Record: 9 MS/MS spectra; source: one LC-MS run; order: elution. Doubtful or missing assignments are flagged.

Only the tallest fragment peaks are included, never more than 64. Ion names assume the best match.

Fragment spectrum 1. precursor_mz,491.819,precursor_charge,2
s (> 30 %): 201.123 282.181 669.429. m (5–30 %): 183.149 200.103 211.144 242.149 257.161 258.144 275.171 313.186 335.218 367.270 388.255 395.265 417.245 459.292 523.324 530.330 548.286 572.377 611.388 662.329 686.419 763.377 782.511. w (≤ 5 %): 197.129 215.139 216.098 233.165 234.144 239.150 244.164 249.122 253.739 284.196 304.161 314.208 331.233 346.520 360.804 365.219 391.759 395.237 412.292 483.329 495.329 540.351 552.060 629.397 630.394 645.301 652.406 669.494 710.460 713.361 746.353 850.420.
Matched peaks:
183.149 internal-IP-CO
201.123 b2
211.144 internal-IP
242.149 internal-LQ
258.144 y2-NH3
275.171 y2
282.181 internal-PLA
313.186 internal-ALQ
314.208 b3
335.218 y6²⁺
388.255 y3
391.759 y7²⁺
395.265 internal-IPLA
459.292 y4
523.324 internal-PLALQ
572.377 y5
652.406 y6-NH3
669.429 y6
782.511 y7
Interpretation: SLIPLALQK
Reliability: 0.99
Other possibilities: none
Likely interfering peptide: KQLIGAVTNMIER, 3+, precursor 491.61. Ions: b2 257.161, y2 304.161, y3 417.245, b4 483.329, b5 540.351, y4 548.286, b6 611.388, y5 662.329, b7 710.460, y6 763.377

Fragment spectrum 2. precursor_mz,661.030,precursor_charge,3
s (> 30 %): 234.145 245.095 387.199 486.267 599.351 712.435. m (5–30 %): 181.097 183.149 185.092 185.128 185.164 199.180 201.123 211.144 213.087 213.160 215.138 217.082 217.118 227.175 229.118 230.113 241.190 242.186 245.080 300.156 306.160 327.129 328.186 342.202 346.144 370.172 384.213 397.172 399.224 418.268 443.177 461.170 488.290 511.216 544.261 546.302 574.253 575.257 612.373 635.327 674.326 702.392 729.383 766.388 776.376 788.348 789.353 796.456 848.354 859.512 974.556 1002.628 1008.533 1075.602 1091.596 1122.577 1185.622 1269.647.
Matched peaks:
185.092 internal-PS
185.164 internal-IV-CO
199.180 internal-LI-CO
213.087 internal-PD
213.160 internal-IV
227.175 internal-LI
234.145 b4-NH3²⁺
242.186 b2
327.129 internal-PDN
370.172 y3-NH3
387.199 y3
397.172 internal-PSPD
486.267 y4
488.290 internal-NFLI
511.216 internal-PSPDN
599.351 y5
612.373 b5
635.327 b11²⁺
712.435 y6
796.456 b7
859.512 y7
1008.533 b9
1122.577 b10
1185.622 y10
1269.647 b11
Interpretation: LKIEQPSPDNFLIVPDR
Reliability: 0.99
Other possibilities: none

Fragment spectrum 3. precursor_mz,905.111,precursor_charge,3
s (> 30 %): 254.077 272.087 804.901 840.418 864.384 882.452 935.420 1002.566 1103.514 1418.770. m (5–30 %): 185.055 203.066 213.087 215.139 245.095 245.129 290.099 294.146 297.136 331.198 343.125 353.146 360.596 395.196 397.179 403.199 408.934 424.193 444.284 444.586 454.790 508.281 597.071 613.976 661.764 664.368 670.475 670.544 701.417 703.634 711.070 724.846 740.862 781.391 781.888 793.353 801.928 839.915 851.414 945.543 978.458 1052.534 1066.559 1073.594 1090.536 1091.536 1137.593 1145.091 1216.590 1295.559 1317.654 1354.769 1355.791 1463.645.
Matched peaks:
185.055 b2-H2O
203.066 b2
272.087 b3-H2O
290.099 b3
294.146 y2
331.198 y3-CH4SO
343.125 b4-H2O
395.196 y3
403.199 internal-GPFT
444.284 y4-CH4SO
508.281 y4
664.368 y6
701.417 y7-CH4SO
945.543 y9-CH4SO
1002.566 y10-CH4SO
1066.559 y10
1073.594 y11-CH4SO
1103.514 b24²⁺
1137.593 y11
1295.559 b14
1354.769 y14-CH4SO
1418.770 y14
1463.645 b16
Interpretation: DSSAPDSAGVEHAAPAIAGPFTGVLTM(+15.99)K
Reliability: 0.90
Other possibilities: none

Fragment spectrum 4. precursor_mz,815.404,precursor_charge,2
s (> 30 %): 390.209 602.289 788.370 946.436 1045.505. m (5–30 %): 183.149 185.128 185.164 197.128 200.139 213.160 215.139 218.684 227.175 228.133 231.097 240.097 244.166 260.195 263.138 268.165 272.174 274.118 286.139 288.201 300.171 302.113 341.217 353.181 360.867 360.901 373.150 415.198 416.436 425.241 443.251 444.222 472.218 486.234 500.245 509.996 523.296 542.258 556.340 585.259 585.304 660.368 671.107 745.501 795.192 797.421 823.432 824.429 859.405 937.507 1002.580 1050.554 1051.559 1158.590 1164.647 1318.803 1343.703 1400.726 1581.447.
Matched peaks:
185.164 internal-LV-CO
213.160 internal-LV
272.174 internal-WL-CO
274.118 internal-DW-CO
286.139 b3
300.171 internal-WL
302.113 internal-DW
373.150 internal-ADW
390.209 y4
415.198 internal-DWL
444.222 a4
472.218 b4
486.234 internal-ADWL
585.259 y6-NH3
585.304 b5
602.289 y6
788.370 y7
824.429 b8-H2O
859.405 y8
946.436 y9
1045.505 y10
1158.590 y11
Interpretation: VADWLVSAWPDSAGR
Reliability: 0.99
Other possibilities: none

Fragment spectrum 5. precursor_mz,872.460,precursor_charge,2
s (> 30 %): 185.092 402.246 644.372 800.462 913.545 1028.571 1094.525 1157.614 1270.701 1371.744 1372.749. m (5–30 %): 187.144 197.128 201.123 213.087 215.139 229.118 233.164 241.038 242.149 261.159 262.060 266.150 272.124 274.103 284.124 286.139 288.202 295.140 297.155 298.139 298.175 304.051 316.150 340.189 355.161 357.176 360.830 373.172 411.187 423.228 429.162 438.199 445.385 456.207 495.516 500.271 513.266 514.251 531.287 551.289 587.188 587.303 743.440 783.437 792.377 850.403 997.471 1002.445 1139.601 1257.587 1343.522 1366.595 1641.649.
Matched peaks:
187.144 internal-TL-CO
197.128 internal-TL-H2O
201.123 internal-VT
215.139 internal-TL
229.118 internal-DL
272.124 b3
286.139 internal-DLG
288.202 y2
298.139 internal-DVT-H2O
316.150 internal-DVT
355.161 b4-H2O
357.176 internal-IEN
373.172 b4
402.246 y3
456.207 b5-H2O
531.287 y4
587.303 b6
644.372 y5
743.440 y6
783.437 y7-NH3
800.462 y7
913.545 y8
1028.571 y9
1139.601 y10-H2O
1157.614 y10
1270.701 y11
1371.744 y12
1372.749 y12 iso1
Interpretation: GDVTTLEDLGVIENLR
Reliability: 0.99
Other possibilities: none
Likely interfering peptide: FLLDYPFPENTAYR, 2+, precursor 873.43. Ions: b2 261.159, y7 850.403, y8 997.471, y9 1094.525, y10 1257.587

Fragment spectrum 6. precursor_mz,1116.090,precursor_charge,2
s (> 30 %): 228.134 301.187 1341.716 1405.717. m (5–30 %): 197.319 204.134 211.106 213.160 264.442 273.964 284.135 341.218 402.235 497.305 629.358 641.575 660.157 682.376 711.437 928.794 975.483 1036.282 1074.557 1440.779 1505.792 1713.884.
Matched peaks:
211.106 b2-NH3
228.134 b2
341.218 b3
975.483 y9-CH4SO
1074.557 y10-CH4SO
1341.716 y13-CH4SO
1405.717 y13
1440.779 y14-CH4SO
1713.884 y17-CH4SO
Interpretation: LNLISGEVPVAVYELAGSM(+15.99)PR
Reliability: 0.60
Other possibilities: none

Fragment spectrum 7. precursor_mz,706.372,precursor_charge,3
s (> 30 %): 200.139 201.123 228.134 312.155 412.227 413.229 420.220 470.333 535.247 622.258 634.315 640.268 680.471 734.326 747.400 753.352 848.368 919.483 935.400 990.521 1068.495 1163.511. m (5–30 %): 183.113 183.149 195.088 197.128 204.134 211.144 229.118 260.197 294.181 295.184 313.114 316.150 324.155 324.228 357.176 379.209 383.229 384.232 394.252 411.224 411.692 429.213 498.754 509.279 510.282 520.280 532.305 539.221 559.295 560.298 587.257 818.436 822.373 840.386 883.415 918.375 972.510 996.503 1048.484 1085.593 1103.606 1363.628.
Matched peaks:
200.139 a2
228.134 b2
316.150 internal-VDT
357.176 b3
420.220 y4
535.247 y5
634.315 y6
747.400 y7
818.436 y8
883.415 b9-H2O
919.483 y9
972.510 y10-H2O
990.521 y10
996.503 b10-H2O
1085.593 y11-H2O
1103.606 y11
Interpretation: NIEEGGSLTIIATALVDTGSR
Reliability: 0.99
Other possibilities: none

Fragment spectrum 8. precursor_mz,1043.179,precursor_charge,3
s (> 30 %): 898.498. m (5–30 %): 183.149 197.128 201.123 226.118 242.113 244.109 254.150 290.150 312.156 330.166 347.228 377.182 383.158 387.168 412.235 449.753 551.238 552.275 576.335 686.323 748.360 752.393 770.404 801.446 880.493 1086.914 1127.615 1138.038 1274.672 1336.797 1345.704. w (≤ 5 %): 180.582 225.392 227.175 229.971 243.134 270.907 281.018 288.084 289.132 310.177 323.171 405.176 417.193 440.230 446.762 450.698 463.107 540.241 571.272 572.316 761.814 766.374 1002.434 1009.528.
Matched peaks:
197.128 internal-PV
201.123 b2
226.118 internal-QP
242.113 internal-SPG
243.134 internal-EI
244.109 internal-GW
254.150 internal-PVG
312.156 b3-H2O
323.171 internal-QPP
330.166 b3
347.228 y3
377.182 internal-FTQ
405.176 internal-SPGY
440.230 internal-PVGW
449.753 y8²⁺
552.275 internal-PPQTQ
571.272 internal-PVGWM
576.335 y5
801.446 y7
880.493 y8-H2O
898.498 y8
1009.528 y9-NH3
1127.615 y10
1274.672 y11
Interpretation: TVEISPGYSYPVGWMWFTQPPQTQTVK
Reliability: 0.90
Other possibilities: none

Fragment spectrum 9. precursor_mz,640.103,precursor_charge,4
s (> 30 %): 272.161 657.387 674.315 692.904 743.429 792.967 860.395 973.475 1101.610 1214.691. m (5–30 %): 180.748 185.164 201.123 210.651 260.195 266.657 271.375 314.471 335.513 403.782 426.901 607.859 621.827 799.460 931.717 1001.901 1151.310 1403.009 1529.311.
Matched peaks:
201.123 internal-VT
260.195 y2
272.161 internal-VTA
607.859 y10²⁺
657.387 y11²⁺
674.315 b6
692.904 y12²⁺
743.429 y13²⁺
792.967 y14²⁺
860.395 b7
973.475 b8
1101.610 y9
1214.691 y10
Interpretation: KGEFPDWLVTAVINDLKLEELK
Reliability: 0.90
Other possibilities: none

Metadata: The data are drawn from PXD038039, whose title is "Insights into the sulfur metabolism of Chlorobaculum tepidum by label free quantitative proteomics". The sample under study is from Chlorobaculum tepidum TLS. Sample details: material: whole cell lysate; time: 20 hours post incubation. Protein cleavage by trypsin. Fragmented using HCD.